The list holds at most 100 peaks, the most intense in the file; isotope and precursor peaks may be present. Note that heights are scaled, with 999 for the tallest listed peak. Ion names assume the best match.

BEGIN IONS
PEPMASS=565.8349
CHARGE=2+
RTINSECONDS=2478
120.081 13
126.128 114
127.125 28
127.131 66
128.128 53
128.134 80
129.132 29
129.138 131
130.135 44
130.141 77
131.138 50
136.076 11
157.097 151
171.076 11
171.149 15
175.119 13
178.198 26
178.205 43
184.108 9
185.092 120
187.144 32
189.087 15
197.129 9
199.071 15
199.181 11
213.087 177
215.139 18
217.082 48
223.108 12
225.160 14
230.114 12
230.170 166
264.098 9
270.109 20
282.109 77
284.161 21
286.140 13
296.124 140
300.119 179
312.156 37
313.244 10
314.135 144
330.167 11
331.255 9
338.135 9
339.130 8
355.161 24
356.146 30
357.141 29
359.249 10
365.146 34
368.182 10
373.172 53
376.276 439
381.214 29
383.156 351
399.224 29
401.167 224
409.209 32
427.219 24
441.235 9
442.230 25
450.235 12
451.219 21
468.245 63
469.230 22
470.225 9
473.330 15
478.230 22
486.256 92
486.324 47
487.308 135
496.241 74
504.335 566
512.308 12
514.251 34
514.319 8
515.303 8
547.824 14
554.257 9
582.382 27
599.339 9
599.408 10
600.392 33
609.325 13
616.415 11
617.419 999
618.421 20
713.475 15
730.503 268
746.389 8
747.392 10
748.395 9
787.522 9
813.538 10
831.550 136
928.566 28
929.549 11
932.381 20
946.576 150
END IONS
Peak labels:
126.128 → tag reporter
127.125 → tag reporter
127.131 → tag reporter
128.128 → tag reporter
128.134 → tag reporter
129.132 → tag reporter
129.138 → tag reporter
130.135 → tag reporter
130.141 → tag reporter
131.138 → tag reporter
157.097 → a2
185.092 → b2
187.144 → int(TI-CO)
189.087 → int(DT-CO)
197.129 → int(TI-H2O)
199.071 → int(DT-H2O)
213.087 → int(PD)
215.139 → int(TI)
217.082 → int(DT)
230.170 → whole tag
282.109 → b3-H2O
296.124 → int(PDT-H2O)
300.119 → b3
312.156 → int(DTI-H2O)
314.135 → int(PDT)
330.167 → int(DTI)
359.249 → y1-NH3
373.172 → a4
376.276 → y1
383.156 → b4-H2O
401.167 → b4
427.219 → int(PDTI)
486.256 → a5
486.324 → y2-H2O
487.308 → y2-NH3
496.241 → b5-H2O
504.335 → y2
514.251 → b5
599.408 → y3-H2O
600.392 → y3-NH3
609.325 → b6-H2O
617.419 → y3
618.421 → y3+i
713.475 → y4-NH3
730.503 → y4
813.538 → y5-H2O
831.550 → y5
928.566 → y6-H2O
929.549 → y6-NH3
946.576 → y6
Likeliest peptide: SPDTILQK(tmt), 99%
PTMs: a TMT 6/10/11-plex tag on K8; Molecular formula: C47[13C]4H88N11[15N]O16; Calculated mass: 1129.6546 Da; Mass error: +0.6 ppm; Intensity explained: 87%; Cleavages seen: 6 of 7; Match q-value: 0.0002; Stretches of unproven order: S1-P2

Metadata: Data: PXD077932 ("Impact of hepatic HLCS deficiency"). Sample source (organism): Mus musculus. Digestion enzyme: trypsin. Acquisition details: instrument Orbitrap Fusion Lumos, fragmentation HCD.